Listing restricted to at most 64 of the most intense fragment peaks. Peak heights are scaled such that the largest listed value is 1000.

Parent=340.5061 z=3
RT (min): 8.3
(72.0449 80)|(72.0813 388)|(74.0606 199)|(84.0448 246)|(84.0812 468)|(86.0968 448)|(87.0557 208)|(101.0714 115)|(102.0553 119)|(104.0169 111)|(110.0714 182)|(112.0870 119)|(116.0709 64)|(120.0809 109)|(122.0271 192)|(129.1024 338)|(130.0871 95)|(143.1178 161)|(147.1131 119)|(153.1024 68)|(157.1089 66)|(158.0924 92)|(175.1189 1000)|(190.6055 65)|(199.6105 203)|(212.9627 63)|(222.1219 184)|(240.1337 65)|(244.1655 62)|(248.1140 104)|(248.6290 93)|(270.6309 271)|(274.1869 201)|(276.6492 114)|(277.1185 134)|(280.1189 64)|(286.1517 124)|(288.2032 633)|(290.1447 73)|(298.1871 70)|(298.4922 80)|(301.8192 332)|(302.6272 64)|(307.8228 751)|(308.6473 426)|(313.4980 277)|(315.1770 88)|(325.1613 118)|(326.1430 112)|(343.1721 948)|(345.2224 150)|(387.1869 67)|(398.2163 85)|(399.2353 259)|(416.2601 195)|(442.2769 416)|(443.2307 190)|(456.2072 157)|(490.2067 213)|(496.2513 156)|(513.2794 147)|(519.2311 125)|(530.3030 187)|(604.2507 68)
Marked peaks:
y1 175.1189
b3 343.1721
y2 288.2032
imm L/I 86.0968
y3-NH3 399.2353
imm E-H2O 84.0448
b4 490.2067
imm N 87.0557
y3 416.2601
y4 530.3030
y4-NH3 513.2794
b2 286.1517
imm E 102.0553
imm R-NH3 112.0870
b3-H2O 325.1613
imm Q 101.0714
b3-NH3 326.1430
y1-NH3 158.0924
a3 315.1770
b5 604.2507
y1-H2O 157.1089
b5++ 302.6272
Putative IDs:
1. REGM[Oxidation]NQLR [99%]
Modified residues: oxidation on M4
Formula: C39H70N16O14S
Calculated mass: 1018.4978 Da
Share of listed intensity explained: 42%
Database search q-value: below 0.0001
From protein: Aldehyde dehydrogenase family 3 member A2 (ALDH3A2, A0A3Q1LJ52)
Observed mass: 1018.496 Da

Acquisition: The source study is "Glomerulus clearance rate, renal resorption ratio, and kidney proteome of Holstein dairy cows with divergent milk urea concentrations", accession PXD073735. Material from Bos taurus was analysed. Enzymatic digestion was performed using trypsin. The data come from Q Exactive HF.